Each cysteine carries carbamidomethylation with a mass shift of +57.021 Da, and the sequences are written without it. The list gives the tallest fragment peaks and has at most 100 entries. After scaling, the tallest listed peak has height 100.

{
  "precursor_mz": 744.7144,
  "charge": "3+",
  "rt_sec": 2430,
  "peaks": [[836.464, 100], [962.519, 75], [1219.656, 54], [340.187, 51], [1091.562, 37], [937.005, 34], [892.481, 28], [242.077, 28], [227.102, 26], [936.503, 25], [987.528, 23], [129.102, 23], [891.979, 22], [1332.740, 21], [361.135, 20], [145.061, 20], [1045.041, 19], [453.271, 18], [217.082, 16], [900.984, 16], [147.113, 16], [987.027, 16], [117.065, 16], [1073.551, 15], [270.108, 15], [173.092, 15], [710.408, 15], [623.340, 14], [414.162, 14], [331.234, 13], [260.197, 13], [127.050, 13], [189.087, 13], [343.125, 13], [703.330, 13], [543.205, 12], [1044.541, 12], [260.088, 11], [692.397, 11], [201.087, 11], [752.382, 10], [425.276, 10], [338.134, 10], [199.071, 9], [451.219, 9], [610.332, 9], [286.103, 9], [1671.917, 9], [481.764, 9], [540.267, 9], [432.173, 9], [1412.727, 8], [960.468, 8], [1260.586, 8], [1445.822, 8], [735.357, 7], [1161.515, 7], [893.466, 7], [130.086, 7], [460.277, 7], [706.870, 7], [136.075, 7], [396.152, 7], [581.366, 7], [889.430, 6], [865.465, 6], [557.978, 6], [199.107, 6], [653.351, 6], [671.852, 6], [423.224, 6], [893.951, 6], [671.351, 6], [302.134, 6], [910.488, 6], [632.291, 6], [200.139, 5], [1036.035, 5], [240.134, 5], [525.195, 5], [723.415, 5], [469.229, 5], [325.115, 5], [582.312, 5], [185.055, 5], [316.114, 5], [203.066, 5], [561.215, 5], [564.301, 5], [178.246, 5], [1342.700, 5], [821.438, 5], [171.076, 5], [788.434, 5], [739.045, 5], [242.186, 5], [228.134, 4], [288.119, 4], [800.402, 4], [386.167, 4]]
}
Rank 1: GSDTAEPELIKEPLEYEAIK
Confidence: 0.99
Other possibilities: none close
Modifications: none | Elemental formula: C99H158N22O36 | Explained intensity: 83% | Order not fixed by the main ion series: G1-S2, P7-E8
Peak assignments:
117.065 a2
127.050 b2-H2O
129.102 y1-H2O
130.086 y1-NH3
136.075 immonium Y
145.061 b2
147.113 y1
173.092 internal TA
185.055 internal SD-H2O
189.087 internal DT-CO
199.071 internal DT-H2O
199.107 internal EP-CO
201.087 internal AE
203.066 internal SD
217.082 internal DT
227.102 internal EP
242.077 b3-H2O
242.186 y2-H2O
260.088 b3
260.197 y2
270.108 internal DTA-H2O
288.119 internal DTA
302.134 internal TAE
331.234 y3
340.187 internal PEL
343.125 b4-H2O
361.135 b4
414.162 b5-H2O
432.173 b5
453.271 internal PELI
460.277 y4
469.229 internal EPEL
481.764 y8 2+
543.205 b6-H2O
561.215 b6
581.366 internal PELIK
610.332 y10 2+
623.340 y5
632.291 internal PLEYE
703.330 internal PLEYEA
710.408 internal PELIKE
723.415 y12 2+
735.357 y6-NH3
739.045 parent-NH3 3+
752.382 y6
836.464 y14 2+
865.465 y7
891.979 y15-H2O 2+
892.481 y15-H2O 2+ iso1
900.984 y15 2+
936.503 y16 2+
937.005 y16 2+ iso1
962.519 y8
987.027 y17 2+
987.528 y17 2+ iso1
1036.035 y18-NH3 2+
1044.541 y18 2+
1045.041 y18 2+ iso1
1073.551 y9-H2O
1091.562 y9
1219.656 y10
1332.740 y11
1445.822 y12
1671.917 y14

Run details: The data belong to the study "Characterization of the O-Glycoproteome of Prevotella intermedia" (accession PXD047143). The specimen is from Prevotella intermedia ATCC 25611 = DSM 20706. Experimental condition: strain: ATCC 25611. The proteins had been digested by trypsin. Mass spectrometer used: Orbitrap Fusion Lumos.